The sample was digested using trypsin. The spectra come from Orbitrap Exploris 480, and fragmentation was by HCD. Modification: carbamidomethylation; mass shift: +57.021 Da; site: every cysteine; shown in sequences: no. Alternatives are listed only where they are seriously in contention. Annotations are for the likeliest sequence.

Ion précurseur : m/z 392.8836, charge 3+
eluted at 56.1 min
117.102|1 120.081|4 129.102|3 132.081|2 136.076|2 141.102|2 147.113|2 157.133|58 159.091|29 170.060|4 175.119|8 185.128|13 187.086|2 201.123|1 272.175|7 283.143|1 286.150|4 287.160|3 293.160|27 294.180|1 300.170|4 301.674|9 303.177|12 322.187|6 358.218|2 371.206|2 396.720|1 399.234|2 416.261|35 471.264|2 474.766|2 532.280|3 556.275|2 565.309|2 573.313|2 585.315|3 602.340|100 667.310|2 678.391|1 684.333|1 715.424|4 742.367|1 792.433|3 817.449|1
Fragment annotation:
  175.119 y1 +R
  322.187 y2 +F
  565.309 y4 +KD
  678.391 y5 +I
  792.433 y6 +N
  396.720 y6++
  474.766 y8++ +GV
  532.280 y9++ +D
  201.123 a2
  120.081 imm. F
Top candidate: IDGVNIKDFR
Certainty: 0.90
Calculated mass: 1175.6299 Da; Precursor error: -0.8 ppm; Backbone bonds with an ion: 7 of 9; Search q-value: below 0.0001; Measured neutral mass: 1175.629 Da